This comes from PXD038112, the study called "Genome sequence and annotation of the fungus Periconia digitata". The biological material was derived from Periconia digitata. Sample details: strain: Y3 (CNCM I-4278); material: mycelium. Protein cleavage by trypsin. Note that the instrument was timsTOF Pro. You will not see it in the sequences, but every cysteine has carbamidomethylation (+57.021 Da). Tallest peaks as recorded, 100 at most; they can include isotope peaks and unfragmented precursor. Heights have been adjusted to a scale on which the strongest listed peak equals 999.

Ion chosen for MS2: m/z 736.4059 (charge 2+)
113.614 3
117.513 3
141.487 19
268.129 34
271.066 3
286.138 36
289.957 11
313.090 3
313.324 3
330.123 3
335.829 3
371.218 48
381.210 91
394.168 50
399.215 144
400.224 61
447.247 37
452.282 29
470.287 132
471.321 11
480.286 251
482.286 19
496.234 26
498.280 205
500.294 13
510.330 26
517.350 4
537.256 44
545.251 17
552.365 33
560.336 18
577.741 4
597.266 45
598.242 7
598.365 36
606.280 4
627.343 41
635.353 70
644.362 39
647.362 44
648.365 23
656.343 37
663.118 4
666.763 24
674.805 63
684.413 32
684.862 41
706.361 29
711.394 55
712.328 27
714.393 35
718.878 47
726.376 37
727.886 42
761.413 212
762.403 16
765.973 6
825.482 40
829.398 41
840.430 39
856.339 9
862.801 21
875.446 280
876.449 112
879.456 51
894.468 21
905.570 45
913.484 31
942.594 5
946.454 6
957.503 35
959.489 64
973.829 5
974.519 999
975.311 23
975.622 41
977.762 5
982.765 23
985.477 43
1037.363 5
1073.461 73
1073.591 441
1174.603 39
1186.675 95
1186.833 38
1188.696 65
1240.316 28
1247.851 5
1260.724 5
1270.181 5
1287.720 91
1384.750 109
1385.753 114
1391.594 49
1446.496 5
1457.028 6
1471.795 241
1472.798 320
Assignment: SPTLVVNGGSINSVK
Conf.: very strong
Modifications: none; Bonds covered: 10 of 14; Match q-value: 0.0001; Source protein: Dipeptidyl-peptidase V (PDIGIT_LOCUS1775, A0A9W4U4N3); Species: Periconia digitata; Precursor neutral mass: 1470.797 Da; Order not fixed by the main ion series: N12-K15
Explained peaks: 268.13 b(3)-H2O, 286.14 b(3), 381.21 y(8)^2, 399.22 b(4), 447.25 y(4), 480.29 b(5)-H2O, 498.28 b(5), 560.34 y(5), 635.35 y(13)-H2O^2, 644.36 y(13)^2, 647.36 y(6), 648.37 y(6)+i, 711.39 b(7), 727.89 prec-NH3^2, 761.41 y(8), 875.45 y(9), 876.45 y(9)+i, 894.47 b(10)-H2O, 957.50 y(10)-NH3, 974.52 y(10), 1073.59 y(11), 1186.68 y(12), 1287.72 y(13), 1384.75 y(14), 1385.75 y(14)+i, 1471.80 prec, 1472.80 prec+i